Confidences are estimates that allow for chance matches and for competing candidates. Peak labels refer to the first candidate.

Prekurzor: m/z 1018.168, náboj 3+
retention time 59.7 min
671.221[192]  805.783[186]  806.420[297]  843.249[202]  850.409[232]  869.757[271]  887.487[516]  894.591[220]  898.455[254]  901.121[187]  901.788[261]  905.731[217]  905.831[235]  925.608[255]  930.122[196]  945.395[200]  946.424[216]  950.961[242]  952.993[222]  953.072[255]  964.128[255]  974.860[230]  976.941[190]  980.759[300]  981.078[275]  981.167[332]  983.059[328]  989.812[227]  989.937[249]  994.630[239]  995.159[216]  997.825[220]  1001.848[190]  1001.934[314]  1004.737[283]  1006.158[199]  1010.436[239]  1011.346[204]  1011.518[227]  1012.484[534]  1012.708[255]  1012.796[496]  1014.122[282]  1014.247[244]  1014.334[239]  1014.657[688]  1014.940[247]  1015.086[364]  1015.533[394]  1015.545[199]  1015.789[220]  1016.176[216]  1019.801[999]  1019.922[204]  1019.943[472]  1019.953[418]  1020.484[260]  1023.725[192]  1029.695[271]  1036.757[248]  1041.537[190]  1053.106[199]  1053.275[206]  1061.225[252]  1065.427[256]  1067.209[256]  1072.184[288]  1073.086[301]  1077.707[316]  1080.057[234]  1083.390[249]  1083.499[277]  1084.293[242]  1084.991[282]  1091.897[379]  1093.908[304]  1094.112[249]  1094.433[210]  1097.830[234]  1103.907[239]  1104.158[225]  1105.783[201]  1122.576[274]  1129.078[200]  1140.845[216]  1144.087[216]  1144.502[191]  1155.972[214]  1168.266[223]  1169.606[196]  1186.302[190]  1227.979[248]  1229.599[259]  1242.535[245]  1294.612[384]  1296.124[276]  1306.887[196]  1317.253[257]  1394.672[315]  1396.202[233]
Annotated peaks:
y8	887.487
y13++	806.420
y21++	1294.612
y23++	1394.672
y23+++	930.122
b17++	1083.499
precursor-NH3+++	1012.484
Hits:
#1 YTSIMTDVEHYTREYYIGEEALQLK (low, 60%)
Observed mass: 3051.482 Da

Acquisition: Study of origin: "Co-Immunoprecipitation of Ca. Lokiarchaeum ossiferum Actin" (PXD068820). The sample under study is from Candidatus Lokiarchaeum ossiferum. Recorded for this sample: material: formaldehyde-crosslinked cell lysate; treatment: anti-Lokiactin antibody pull-down; extract: immunoprecipitation, on-bead digest. The protease used was trypsin. Instrument used: timsTOF HT.